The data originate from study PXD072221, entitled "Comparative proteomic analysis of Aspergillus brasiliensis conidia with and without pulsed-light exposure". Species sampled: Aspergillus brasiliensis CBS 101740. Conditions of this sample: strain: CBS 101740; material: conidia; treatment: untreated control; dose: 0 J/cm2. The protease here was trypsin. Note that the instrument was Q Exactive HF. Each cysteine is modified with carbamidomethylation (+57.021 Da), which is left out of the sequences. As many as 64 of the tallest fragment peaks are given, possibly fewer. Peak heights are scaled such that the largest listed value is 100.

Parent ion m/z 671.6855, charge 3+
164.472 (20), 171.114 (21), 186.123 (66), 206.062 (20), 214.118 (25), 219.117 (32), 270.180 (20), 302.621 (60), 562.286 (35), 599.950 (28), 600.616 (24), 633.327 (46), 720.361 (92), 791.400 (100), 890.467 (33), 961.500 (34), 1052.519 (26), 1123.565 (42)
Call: NVTDVSHTVVAVASSSNVAR (fairly confident, 90%)
Mods: none
Error: +3.0 ppm
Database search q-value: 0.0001
Protein's organism: Aspergillus brasiliensis
Fragment matches: 171.11 is int(VA); 186.12 is a2; 214.12 is b2; 270.18 is int(VVA); 562.29 is b11(2+); 633.33 is y6; 720.36 is y7; 791.40 is y8; 890.47 is y9; 961.50 is y10; 1052.52 is b10; 1123.57 is b11